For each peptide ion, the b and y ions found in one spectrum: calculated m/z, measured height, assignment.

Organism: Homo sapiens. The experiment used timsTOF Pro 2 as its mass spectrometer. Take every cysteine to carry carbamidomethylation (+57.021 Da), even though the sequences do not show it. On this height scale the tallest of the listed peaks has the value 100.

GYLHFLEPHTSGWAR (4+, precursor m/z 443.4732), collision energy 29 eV
m/z 246.156 (I 95) "y(2)"; m/z 407.701 (I 43) "y(7) 2+"; m/z 432.235 (I 80) "y(3)"; m/z 456.228 (I 100) "y(8) 2+"; m/z 489.257 (I 62) "y(4)"
m/z 576.289 (I 51) "y(5)"; m/z 577.291 (I 75) "y(10) 2+"; m/z 618.303 (I 37) "b(5)"; m/z 650.825 (I 6) "y(11) 2+"; m/z 677.337 (I 56) "y(6)"
m/z 911.448 (I 31) "y(8)"; m/z 1040.491 (I 54) "y(9)"

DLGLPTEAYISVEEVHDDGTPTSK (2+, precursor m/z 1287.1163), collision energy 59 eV
m/z 286.140 (I 65) "b(3)"; m/z 399.224 (I 59) "b(4)"; m/z 432.245 (I 59) "y(4)"; m/z 533.293 (I 59) "y(5)"; m/z 590.314 (I 44) "y(6)"
m/z 597.324 (I 67) "b(6)"; m/z 705.341 (I 46) "y(7)"; m/z 726.367 (I 100) "b(7)"; m/z 797.404 (I 66) "b(8)"; m/z 820.368 (I 18) "y(8)"
m/z 957.427 (I 45) "y(9)"; m/z 960.467 (I 65) "b(9)"; m/z 1056.496 (I 74) "y(10)"; m/z 1073.551 (I 52) "b(10)"; m/z 1160.583 (I 66) "b(11)"
m/z 1185.538 (I 61) "y(11)"; m/z 1314.581 (I 8) "y(12)"; m/z 1500.681 (I 31) "y(14)"; m/z 1517.737 (I 8) "b(14)"; m/z 1613.765 (I 57) "y(15)"

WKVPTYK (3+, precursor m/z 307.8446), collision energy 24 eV
m/z 254.642 (I 100) "y(4) 2+"; m/z 310.176 (I 61) "y(2)"; m/z 315.182 (I 48) "b(2)"; m/z 411.224 (I 43) "y(3)"; m/z 414.250 (I 47) "b(3)"
m/z 508.277 (I 69) "y(4)"; m/z 607.345 (I 18) "y(5)"

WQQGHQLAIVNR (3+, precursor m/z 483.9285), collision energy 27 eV
m/z 289.162 (I 100) "y(2)"; m/z 315.145 (I 36) "b(2)"; m/z 388.230 (I 36) "y(3)"; m/z 475.780 (I 44) "y(8) 2+"; m/z 501.314 (I 28) "y(4)"
m/z 504.291 (I 47) "y(9) 2+"; m/z 568.320 (I 48) "y(10) 2+"; m/z 572.352 (I 95) "y(5)"; m/z 632.349 (I 64) "y(11) 2+"; m/z 637.284 (I 59) "b(5)"
m/z 685.436 (I 82) "y(6)"; m/z 765.343 (I 18) "b(6)"; m/z 813.494 (I 39) "y(7)"; m/z 878.427 (I 12) "b(7)"; m/z 950.553 (I 91) "y(8)"
m/z 1007.574 (I 34) "y(9)"

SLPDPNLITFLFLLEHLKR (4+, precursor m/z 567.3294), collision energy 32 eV
m/z 303.214 (I 46) "y(2)"; m/z 341.703 (I 67) "y(5) 2+"; m/z 416.298 (I 54) "y(3)"; m/z 454.787 (I 53) "y(7) 2+"; m/z 528.322 (I 71) "y(8) 2+"
m/z 553.357 (I 36) "y(4)"; m/z 584.864 (I 46) "y(9) 2+"; m/z 624.299 (I 29) "b(6)"; m/z 658.398 (I 25) "y(10) 2+"; m/z 682.399 (I 33) "y(5)"
m/z 708.922 (I 100) "y(11) 2+"; m/z 737.383 (I 24) "b(7)"; m/z 765.464 (I 56) "y(12) 2+"; m/z 795.484 (I 43) "y(6)"; m/z 908.568 (I 25) "y(7)"
m/z 1055.636 (I 12) "y(8)"; m/z 1090.135 (I 5) "y(18) 2+"; m/z 1168.720 (I 5) "y(9)"; m/z 1315.788 (I 9) "y(10)"

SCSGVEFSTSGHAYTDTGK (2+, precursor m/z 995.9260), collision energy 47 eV
m/z 305.182 (I 64) "y(3)"; m/z 420.209 (I 100) "y(4)"; m/z 491.192 (I 31) "b(5)"; m/z 521.257 (I 49) "y(5)"; m/z 620.234 (I 56) "b(6)"
m/z 684.320 (I 56) "y(6)"; m/z 755.357 (I 76) "y(7)"; m/z 767.303 (I 25) "b(7)"; m/z 892.416 (I 31) "y(8)"; m/z 949.437 (I 35) "y(9)"
m/z 955.383 (I 31) "b(9)"; m/z 1036.469 (I 66) "y(10)"; m/z 1042.415 (I 6) "b(10)"; m/z 1099.436 (I 26) "b(11)"; m/z 1137.517 (I 39) "y(11)"
m/z 1224.549 (I 35) "y(12)"; m/z 1236.495 (I 6) "b(12)"; m/z 1307.532 (I 47) "b(13)"; m/z 1371.618 (I 14) "y(13)"; m/z 1500.660 (I 52) "y(14)"
m/z 1656.750 (I 6) "y(16)"

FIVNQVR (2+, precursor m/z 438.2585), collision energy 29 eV
m/z 261.160 (I 14) "b(2)"; m/z 402.246 (I 14) "y(3)"; m/z 516.289 (I 20) "y(4)"; m/z 615.357 (I 100) "y(5)"; m/z 728.441 (I 21) "y(6)"

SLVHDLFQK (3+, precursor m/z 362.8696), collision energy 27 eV
m/z 275.171 (I 40) "y(2)"; m/z 394.208 (I 100) "y(6) 2+"; m/z 422.240 (I 32) "y(3)"; m/z 437.251 (I 32) "b(4)"; m/z 535.324 (I 17) "y(4)"
m/z 552.278 (I 34) "b(5)"; m/z 650.351 (I 28) "y(5)"; m/z 787.410 (I 17) "y(6)"